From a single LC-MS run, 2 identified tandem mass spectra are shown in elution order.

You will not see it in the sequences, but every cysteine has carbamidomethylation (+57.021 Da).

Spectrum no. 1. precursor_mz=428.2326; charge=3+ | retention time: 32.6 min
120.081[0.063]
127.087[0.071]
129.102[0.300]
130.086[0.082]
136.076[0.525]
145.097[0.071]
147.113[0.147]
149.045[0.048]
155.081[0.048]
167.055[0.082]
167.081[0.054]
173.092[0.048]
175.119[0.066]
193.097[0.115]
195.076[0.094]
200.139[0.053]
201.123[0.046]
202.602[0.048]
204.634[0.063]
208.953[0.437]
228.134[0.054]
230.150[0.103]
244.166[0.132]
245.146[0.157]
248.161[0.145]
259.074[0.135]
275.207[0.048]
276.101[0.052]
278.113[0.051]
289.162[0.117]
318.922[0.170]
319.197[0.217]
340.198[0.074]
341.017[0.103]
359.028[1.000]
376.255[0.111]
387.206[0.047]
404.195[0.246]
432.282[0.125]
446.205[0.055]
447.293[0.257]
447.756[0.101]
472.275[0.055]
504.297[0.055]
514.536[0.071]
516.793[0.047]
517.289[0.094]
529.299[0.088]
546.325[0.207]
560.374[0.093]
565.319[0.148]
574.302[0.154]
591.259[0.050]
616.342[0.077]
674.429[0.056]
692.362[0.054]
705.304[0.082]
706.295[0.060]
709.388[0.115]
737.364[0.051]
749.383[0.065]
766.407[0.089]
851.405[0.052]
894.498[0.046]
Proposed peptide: KQM[+15.9949]IGYNLATK (prob. 99%)
Protein's organism: Homo sapiens
Observed mass: 1281.676 Da
Marked peaks:
* 120.081 = b2-H2O²⁺
* 129.102 = y1-H2O
* 130.086 = y1-NH3
* 136.076 = imm. Y
* 147.113 = y1
* 202.602 = b3²⁺
* 230.150 = y2-H2O
* 248.161 = y2
* 319.197 = y3
* 340.198 = b3-CH4SO
* 404.195 = b3
* 432.282 = y4
* 446.205 = int QM[+15.9949]IG
* 529.299 = y5-NH3
* 546.325 = y5
* 574.302 = b5
* 692.362 = y6-NH3
* 709.388 = y6
* 737.364 = b6
* 749.383 = y7-NH3
* 766.407 = y7
* 851.405 = b7

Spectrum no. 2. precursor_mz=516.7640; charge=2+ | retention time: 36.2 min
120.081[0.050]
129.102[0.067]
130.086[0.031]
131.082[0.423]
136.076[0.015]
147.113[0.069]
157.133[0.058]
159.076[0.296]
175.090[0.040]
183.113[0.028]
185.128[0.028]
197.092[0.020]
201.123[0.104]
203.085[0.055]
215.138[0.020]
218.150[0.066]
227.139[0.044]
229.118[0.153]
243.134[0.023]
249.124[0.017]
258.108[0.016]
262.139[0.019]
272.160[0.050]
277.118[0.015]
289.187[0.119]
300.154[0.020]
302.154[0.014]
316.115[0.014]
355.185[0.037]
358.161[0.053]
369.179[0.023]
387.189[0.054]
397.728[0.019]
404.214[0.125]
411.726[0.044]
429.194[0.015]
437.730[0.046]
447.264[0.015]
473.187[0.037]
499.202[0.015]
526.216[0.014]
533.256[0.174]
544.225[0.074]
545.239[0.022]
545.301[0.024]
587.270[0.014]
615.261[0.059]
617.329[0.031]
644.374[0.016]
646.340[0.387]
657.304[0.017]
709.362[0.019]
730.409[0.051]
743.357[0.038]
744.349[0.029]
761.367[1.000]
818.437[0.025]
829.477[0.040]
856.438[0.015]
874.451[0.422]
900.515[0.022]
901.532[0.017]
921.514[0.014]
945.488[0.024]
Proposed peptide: SAIDLEDAAK (prob. 99%)
Protein's organism: Homo sapiens
Observed mass: 1031.513 Da
Marked peaks:
* 129.102 = y1-H2O
* 130.086 = y1-NH3
* 131.082 = a2
* 147.113 = y1
* 157.133 = int AI-CO
* 159.076 = b2
* 185.128 = int AI
* 201.123 = y2-NH3
* 215.138 = int LE-CO
* 218.150 = y2
* 229.118 = int ID
* 243.134 = int LE
* 258.108 = int DAA
* 272.160 = b3
* 289.187 = y3
* 300.154 = int AID
* 316.115 = int EDA
* 358.161 = int DLE
* 369.179 = b4-H2O
* 387.189 = b4
* 404.214 = y4
* 437.730 = y8²⁺
* 473.187 = int DLED
* 533.256 = y5
* 646.340 = y6
* 743.357 = y7-H2O
* 761.367 = y7
* 856.438 = y8-H2O
* 874.451 = y8
* 945.488 = y9

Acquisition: The sample material stems from Homo sapiens. The spectra were recorded with HCD fragmentation.